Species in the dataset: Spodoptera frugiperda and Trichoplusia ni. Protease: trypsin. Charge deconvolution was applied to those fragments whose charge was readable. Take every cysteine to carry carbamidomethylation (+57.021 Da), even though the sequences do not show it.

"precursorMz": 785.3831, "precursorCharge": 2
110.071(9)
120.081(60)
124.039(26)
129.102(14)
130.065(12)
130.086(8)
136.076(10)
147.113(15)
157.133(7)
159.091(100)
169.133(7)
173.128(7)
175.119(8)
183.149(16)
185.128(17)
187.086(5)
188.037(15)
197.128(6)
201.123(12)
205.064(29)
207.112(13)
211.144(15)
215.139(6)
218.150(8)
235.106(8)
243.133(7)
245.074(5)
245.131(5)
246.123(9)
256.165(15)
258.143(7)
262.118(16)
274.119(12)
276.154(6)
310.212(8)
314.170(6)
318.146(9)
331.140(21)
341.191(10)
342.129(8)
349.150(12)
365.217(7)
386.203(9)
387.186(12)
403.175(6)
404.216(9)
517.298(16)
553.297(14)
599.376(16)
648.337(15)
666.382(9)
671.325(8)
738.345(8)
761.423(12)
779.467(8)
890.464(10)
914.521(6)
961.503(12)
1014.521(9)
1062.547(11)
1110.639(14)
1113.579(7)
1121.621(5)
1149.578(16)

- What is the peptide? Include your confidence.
  #1 FSWSTAELMLQEK	0.99

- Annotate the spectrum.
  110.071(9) ?
120.081(60) F immonium
124.039(26) ?
129.102(14) y1-H2O
130.065(12) ?
130.086(8) y1-NH3
136.076(10) ?
147.113(15) y1
157.133(7) ?
159.091(100) W immonium
169.133(7) ?
173.128(7) ?
175.119(8) ?
183.149(16) ?
185.128(17) ?
187.086(5) ?
188.037(15) ?
197.128(6) ?
201.123(12) ?
205.064(29) ?
207.112(13) a2
211.144(15) ?
215.139(6) int EL-CO
218.150(8) ?
235.106(8) b2
243.133(7) int EL
245.074(5) ?
245.131(5) int LM
246.123(9) int SW-CO
256.165(15) ?
258.143(7) y2-H2O
262.118(16) ?
274.119(12) int SW
276.154(6) y2
310.212(8) ?
314.170(6) int AEL
318.146(9) ?
331.140(21) ?
341.191(10) ?
342.129(8) ?
349.150(12) ?
365.217(7) ?
386.203(9) y3-H2O
387.186(12) y3-NH3
403.175(6) b3-H2O
404.216(9) y3
517.298(16) y4
553.297(14) ?
599.376(16) ?
648.337(15) y5
666.382(9) ?
671.325(8) ?
738.345(8) ?
761.423(12) y6
779.467(8) ?
890.464(10) y7
914.521(6) ?
961.503(12) y8
1014.521(9) ?
1062.547(11) y9
1110.639(14) ?
1113.579(7) ?
1121.621(5) ?
1149.578(16) y10

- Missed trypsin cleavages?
  Missed sites: 0.

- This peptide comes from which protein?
  Ribonuclease (SFRICE_011862, A0A2H1V6R2, Spodoptera frugiperda), residues 247 to 259 (shared; other genes: 2).